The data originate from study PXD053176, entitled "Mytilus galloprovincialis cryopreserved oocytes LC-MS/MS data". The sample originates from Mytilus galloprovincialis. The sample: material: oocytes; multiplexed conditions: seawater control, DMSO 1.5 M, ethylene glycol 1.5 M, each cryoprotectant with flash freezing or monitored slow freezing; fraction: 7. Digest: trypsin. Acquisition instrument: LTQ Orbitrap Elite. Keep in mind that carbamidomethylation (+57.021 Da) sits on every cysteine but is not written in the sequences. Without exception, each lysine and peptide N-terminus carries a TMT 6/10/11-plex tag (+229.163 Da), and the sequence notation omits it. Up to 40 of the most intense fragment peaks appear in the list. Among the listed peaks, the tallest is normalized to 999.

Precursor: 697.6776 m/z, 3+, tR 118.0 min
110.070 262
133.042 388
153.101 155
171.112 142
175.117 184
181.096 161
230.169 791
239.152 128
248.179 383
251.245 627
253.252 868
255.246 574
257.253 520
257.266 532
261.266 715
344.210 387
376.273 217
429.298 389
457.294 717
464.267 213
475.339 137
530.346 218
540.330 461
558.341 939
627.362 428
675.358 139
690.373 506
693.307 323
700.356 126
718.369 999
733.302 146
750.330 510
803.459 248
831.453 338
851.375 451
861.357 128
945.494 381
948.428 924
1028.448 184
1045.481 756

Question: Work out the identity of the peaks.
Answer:
  718.37 b5
  558.34 b4
  948.43 y9
  230.17 cleaved tag
  1045.48 y10
  457.29 b3
  750.33 y7
  690.37 a5
  540.33 b4-H2O
  851.38 y8
  429.30 a3
  133.04 imm C(cam)
  344.21 b2
  945.49 b7
  831.45 b6
  693.31 y6
  803.46 a6
  530.35 a4
  175.12 y1
  1028.45 y10-NH3
  733.30 y7-NH3
  171.11 int GL
  700.36 b5-H2O

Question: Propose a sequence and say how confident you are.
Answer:
  GGLTCLNTPPTGPGFGCR (0.99)

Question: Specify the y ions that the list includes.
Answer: y1, y6, y7, y8, y9 and y10.

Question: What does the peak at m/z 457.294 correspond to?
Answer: That's b3 at m/z 457.294, in other words the first 3 residues (GGL), charge 1+.

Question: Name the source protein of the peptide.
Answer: NADH dehydrogenase (Ubiquinone) flavoprotein 2 (MGAL_10B070252, A0A8B6BNZ8), residues 365 to 382.

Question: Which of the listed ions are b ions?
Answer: b2, b3, b4, b5, b6 and b7.